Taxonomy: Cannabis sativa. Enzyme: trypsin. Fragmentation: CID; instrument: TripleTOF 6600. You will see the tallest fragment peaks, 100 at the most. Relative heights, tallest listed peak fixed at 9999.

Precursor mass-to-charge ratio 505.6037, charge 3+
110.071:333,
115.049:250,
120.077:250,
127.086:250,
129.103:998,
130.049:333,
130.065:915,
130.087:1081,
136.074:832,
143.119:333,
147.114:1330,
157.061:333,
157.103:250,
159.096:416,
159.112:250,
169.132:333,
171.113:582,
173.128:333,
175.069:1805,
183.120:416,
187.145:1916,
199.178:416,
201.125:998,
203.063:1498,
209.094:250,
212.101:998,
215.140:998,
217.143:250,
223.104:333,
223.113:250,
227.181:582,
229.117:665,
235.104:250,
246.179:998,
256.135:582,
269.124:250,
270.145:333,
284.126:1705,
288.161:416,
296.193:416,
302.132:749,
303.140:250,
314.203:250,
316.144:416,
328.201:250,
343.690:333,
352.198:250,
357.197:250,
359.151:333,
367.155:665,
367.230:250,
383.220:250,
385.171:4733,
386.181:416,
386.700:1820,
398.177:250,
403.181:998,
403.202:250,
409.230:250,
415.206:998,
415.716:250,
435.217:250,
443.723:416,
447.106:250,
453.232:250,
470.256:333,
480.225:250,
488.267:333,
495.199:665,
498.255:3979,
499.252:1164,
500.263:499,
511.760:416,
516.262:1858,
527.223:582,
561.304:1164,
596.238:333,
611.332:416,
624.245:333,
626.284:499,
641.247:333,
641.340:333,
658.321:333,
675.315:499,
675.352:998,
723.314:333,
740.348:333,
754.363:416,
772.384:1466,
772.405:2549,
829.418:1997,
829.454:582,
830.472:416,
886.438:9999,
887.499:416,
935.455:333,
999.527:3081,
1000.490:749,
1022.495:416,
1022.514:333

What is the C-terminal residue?
Lysine, i.e. K.

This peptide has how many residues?
Residues: 14.

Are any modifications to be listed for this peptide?
No, none to report.

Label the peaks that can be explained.
  147.114 y1 +K
  246.179 y2 +V
  561.304 y4 +WE
  675.352 y5 +N
  772.405 y6 +P
  386.700 y6++
  829.418 y7 +G
  415.206 y7++
  886.438 y8 +G
  443.723 y8++
  999.527 y9 +L
  500.263 y9++
  203.063 b2 +DS
  302.132 b3 +V
  403.181 b4 +T
  516.262 b5 +I
  129.103 y1-H2O
  130.087 y1-NH3
  658.321 y5-NH3
  435.217 y8-NH3++
  284.126 b3-H2O
  385.171 b4-H2O
  498.255 b5-H2O
  611.332 b6-H2O
  175.069 a2
  488.267 a5
  115.049 int GG
  143.119 int LG-CO
  171.113 int LG
  212.101 int PN
  229.117 int EV
  269.124 int GPN
  398.177 int PNW
  527.223 int PNWE

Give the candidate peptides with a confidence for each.
DSVTILGGPNWEVK
Probability: 99%

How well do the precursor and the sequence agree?
The calculated m/z comes out at 505.5998, for an error of +7.7 ppm.

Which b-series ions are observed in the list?
b2, b3, b4 and b5.

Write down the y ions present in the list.
y1, y2, y4, y5, y6, y7, y8 and y9.

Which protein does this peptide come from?
Peroxidase (A0A803NSN1), residues 126 to 139.